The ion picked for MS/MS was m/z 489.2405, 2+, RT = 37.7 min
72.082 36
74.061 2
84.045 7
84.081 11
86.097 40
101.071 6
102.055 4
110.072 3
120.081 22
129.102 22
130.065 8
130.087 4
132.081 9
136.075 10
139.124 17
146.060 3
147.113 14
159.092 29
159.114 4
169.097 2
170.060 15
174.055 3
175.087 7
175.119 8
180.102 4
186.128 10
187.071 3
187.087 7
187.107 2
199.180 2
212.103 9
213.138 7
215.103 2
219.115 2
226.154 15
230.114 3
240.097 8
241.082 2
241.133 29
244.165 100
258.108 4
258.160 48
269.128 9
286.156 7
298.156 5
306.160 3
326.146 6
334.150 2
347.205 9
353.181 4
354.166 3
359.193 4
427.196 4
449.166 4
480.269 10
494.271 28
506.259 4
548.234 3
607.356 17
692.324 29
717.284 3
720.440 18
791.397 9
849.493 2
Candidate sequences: {"WVGEFDPK": "almost certain, 99%"}
Formula: C47H64N10O13; Calculated mass: 976.4654 Da; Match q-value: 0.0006; Protein match: Rab GDP dissociation inhibitor (SMACR_01701, A0A8S9A132); Location: 156-163; Measured neutral mass: 976.466 Da; Termini: one end was not made by the enzyme
Annotation:
  244.165 y2
  258.160 a2
  72.082 immonium V
  692.324 y6
  159.092 immonium W
  120.081 immonium F
  129.102 y1-H2O
  226.154 y2-H2O
  147.113 y1
  84.081 immonium K-NH3
  791.397 y7
  286.156 b2
  84.045 immonium E-H2O
  449.166 GEFD internal
  506.259 y4
  359.193 y3
  130.087 y1-NH3
  102.055 immonium E
  187.071 GE internal

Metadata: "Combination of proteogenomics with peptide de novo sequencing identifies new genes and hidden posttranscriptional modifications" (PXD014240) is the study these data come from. The sample was obtained from Sordaria macrospora. Recorded for this sample: strain: R19027 (wild type); genotype: wild type; genome: PRJNA391581; material: mycelium; time: 7 days; medium: BMM liquid medium; method: trypsin digestion, pH 8. The protease here was trypsin.